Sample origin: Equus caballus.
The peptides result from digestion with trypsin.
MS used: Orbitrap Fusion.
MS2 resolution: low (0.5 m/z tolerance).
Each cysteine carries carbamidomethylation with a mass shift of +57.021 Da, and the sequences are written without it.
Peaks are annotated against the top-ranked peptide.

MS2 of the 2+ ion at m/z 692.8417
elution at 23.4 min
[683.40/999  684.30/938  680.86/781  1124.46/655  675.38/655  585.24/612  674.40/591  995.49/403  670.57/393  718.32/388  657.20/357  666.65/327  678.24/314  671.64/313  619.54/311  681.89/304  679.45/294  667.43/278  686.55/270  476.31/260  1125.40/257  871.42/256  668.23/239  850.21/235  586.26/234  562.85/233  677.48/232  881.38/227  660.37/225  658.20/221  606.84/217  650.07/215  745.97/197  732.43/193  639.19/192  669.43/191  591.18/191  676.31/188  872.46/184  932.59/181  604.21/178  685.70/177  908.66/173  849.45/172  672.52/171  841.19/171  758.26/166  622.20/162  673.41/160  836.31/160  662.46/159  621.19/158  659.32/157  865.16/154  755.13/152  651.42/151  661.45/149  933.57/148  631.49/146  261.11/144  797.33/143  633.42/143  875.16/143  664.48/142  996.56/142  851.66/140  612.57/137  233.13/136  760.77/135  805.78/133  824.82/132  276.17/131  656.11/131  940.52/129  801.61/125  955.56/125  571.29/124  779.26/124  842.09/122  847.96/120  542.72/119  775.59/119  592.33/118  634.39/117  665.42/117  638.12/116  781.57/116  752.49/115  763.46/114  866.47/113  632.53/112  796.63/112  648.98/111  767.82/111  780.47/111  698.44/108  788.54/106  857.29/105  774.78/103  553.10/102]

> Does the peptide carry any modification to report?
No.

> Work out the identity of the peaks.
233.13 = a2, 261.11 = b2, 276.17 = y2, 476.31 = y4, 604.21 = y5, 619.54 = y10++, 683.40 = precursor-H2O++, 718.32 = y6, 881.38 = y7, 995.49 = y8, 1124.46 = y9, 1125.40 = y9 isotope

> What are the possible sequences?
  FLENYNQSLEK, probability 0.99

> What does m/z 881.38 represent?
At m/z 881.38: y7, corresponding to the last 7 residues (YNQSLEK), charge 1+.

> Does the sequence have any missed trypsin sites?
Missed cleavages: none.